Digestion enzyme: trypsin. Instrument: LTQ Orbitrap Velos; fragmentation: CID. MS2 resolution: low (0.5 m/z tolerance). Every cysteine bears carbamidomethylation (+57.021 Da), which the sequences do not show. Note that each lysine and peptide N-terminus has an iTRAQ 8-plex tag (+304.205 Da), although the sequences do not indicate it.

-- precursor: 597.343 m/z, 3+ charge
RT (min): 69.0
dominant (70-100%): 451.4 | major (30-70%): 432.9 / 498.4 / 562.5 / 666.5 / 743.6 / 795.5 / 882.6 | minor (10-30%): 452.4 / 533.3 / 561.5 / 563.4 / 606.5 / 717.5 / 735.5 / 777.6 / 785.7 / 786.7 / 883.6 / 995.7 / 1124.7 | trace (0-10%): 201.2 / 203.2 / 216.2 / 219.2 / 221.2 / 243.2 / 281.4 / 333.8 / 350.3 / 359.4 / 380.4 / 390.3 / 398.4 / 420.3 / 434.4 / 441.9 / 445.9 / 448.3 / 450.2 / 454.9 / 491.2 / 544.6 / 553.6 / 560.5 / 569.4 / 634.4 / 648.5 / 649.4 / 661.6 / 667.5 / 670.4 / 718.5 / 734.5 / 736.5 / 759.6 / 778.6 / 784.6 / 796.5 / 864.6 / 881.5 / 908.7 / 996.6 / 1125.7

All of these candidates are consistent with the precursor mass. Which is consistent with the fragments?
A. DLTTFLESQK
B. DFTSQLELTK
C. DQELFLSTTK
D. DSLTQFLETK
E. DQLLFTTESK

DLTTFLESQK, listed as A.

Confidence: very strong
Fragment matches:
451.4 y(1)
882.6 b(5)
666.5 y(3)
498.4 b(6)++
432.9 b(5)-H2O++
795.5 y(4)
995.7 b(6)
717.5 b(4)-H2O
735.5 b(4)
883.6 b(5) 13C
1124.7 b(7)
533.3 b(2)
777.6 y(4)-H2O
561.5 y(2)-H2O
606.5 b(8)++ or a(3)
452.4 y(1) 13C
996.6 b(6) 13C
441.9 b(5)++
1125.7 b(7) 13C
634.4 b(3)
445.9 y(5)-H2O++
667.5 y(3) 13C
333.8 y(3)++
796.5 y(4) 13C
420.3 b(1)
454.9 y(5)++
648.5 y(3)-H2O
718.5 b(4)-H2O 13C
398.4 y(4)++
736.5 b(4) 13C
908.7 y(5)
434.4 y(1)-NH3
864.6 b(5)-H2O